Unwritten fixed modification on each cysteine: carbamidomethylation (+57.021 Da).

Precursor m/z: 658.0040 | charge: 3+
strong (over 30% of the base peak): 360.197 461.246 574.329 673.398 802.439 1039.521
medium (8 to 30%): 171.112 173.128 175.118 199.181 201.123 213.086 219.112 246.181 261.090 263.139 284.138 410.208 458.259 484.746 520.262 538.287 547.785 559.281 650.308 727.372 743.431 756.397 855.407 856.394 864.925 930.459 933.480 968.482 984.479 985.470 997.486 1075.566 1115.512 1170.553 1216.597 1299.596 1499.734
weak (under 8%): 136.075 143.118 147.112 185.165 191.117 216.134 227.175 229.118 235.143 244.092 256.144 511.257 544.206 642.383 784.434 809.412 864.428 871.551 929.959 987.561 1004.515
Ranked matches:
1. LGSSKPWPDAMEVLTGQR | 99%
Formula: C86H138N24O27S; Monoisotopic mass: 1970.9884 Da; Precursor mass error: +0.9 ppm; Intensity explained: 68%; Cleavages seen: 12 of 17; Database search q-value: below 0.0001; Protein match: Angiotensin-converting enzyme (NEZAVI_LOCUS13851, A0A9P0MX56); Protein's organism: Nezara viridula; Precursor neutral mass: 1970.990 Da; Residues whose order the peaks leave open: S3-K5, P6-W7, P8-D9, G16-Q17
Fragment matches:
- a2, 143.12
- b2, 171.11
- y1, 175.12
- internal-EV-CO, 201.12
- internal-PD, 213.09
- internal-SK, 216.13
- internal-EV, 229.12
- internal-PW-CO, 256.14
- internal-ME, 261.09
- internal-PW, 284.14
- y3, 360.20
- y4, 461.25
- b9 2+, 484.75
- b10-H2O 2+, 511.26
- b10 2+, 520.26
- internal-PDAME, 544.21
- y5, 574.33
- b12 2+, 650.31
- y6, 673.40
- b7, 756.40
- y7-H2O, 784.43
- y7, 802.44
- y17 2+, 929.96
- y8, 933.48
- b9, 968.48
- y9, 1004.52
- b10, 1039.52
- b11, 1170.55
- y11, 1216.60
- b12, 1299.60
- y13, 1499.73

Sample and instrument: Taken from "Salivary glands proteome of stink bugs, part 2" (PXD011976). Sample source (organism): Nezara viridula. Enzymatic digestion was performed using trypsin. MS used: Q Exactive Plus.